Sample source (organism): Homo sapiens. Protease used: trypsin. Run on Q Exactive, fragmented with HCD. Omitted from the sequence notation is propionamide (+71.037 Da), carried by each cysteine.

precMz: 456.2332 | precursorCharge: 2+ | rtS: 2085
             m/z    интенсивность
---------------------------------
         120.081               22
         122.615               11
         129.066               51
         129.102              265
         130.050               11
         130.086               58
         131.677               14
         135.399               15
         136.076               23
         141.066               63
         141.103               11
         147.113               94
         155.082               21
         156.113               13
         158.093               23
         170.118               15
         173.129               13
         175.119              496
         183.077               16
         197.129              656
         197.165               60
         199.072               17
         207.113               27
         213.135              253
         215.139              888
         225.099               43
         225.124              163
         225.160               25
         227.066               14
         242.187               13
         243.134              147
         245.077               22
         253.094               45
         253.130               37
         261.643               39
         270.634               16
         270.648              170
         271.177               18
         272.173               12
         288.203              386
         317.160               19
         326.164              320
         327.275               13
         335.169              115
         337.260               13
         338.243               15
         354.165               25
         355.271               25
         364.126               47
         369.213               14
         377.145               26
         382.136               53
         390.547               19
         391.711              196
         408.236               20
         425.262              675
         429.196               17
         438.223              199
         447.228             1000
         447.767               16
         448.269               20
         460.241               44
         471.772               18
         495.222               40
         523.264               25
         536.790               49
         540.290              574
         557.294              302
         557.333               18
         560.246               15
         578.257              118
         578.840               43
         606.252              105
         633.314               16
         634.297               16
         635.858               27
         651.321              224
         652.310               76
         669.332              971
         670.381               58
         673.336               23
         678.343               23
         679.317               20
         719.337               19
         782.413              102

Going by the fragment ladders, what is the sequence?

Taking the precursor at m/z 456.2332 with its charge of 2+, we get a neutral mass of 910.452 Da.

The y ions, taken from the C-terminus, build up from water plus a proton (19.018):
y1 175.119: +156.101 = R
y2 288.203: +113.084 = L/I
y3 425.262: +137.059 = H
y4 540.290: +115.028 = D
y5 669.332: +129.042 = E
y6 782.413: +113.081 = L/I
From the final y ion to the whole peptide (MH+): 129.05 = E

The peptide comes out as ELEDHIR, calculated mass 910.451 Da. The steps do not tell L from I, so the letters chosen there are not shown by the ladders.

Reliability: 99%
Matched peaks: 158.093 = y1-17, 175.119 = y1, 215.139 = a2, 225.099 = DH-28 internal, 225.124 = b2-18, 227.066 = ED-18 internal, 243.134 = b2, 245.077 = ED internal, 253.094 = DH internal, 261.643 = y4-18(2+), 270.648 = y4(2+), 271.177 = y2-17, 288.203 = y2, 326.164 = y5-18(2+), 335.169 = y5(2+), 354.165 = b3-18, 364.126 = EDH-18 internal, 382.136 = EDH internal, 391.711 = y6(2+), 408.236 = y3-17, 425.262 = y3, 447.228 = precursor-18(2+), 495.222 = LEDH internal, 523.264 = y4-17, 540.290 = y4, 606.252 = b5-18, 651.321 = y5-18, 652.310 = y5-17, 669.332 = y5, 719.337 = b6-18, 782.413 = y6